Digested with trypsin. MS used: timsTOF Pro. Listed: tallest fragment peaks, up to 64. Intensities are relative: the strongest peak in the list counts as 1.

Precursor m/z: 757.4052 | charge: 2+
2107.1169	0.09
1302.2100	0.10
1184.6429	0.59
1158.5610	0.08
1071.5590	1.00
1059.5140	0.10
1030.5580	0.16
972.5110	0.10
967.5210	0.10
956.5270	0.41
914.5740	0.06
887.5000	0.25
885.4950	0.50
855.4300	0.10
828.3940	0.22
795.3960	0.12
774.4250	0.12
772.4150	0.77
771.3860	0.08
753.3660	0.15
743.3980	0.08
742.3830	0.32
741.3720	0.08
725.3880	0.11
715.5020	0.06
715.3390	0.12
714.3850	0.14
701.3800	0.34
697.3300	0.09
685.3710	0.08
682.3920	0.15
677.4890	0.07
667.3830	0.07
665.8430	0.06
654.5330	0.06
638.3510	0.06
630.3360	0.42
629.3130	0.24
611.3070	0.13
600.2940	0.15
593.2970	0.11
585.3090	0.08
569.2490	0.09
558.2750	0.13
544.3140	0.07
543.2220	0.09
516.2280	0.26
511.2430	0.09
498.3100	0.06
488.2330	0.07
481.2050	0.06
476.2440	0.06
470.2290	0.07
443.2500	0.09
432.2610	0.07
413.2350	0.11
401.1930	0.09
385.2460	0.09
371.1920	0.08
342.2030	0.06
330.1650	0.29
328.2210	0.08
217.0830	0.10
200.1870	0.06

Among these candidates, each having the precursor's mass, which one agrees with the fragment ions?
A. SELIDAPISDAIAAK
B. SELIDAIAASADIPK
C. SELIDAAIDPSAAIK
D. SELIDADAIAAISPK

It is B, SELIDAIAASADIPK.

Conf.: 0.99
Fragment matches: {"b2": 217.0830, "b3": 330.1650, "int(LID)": 342.2030, "int(DAIA)": 371.1920, "int(LIDA)": 413.2350, "b4": 443.2500, "b5": 558.2750, "b6-18": 611.3070, "b6": 629.3130, "y6": 630.3360, "y7": 701.3800, "b7": 742.3830, "y8": 772.4150, "y9": 885.4950, "y10": 956.5270, "y11": 1071.5590, "y12": 1184.6429}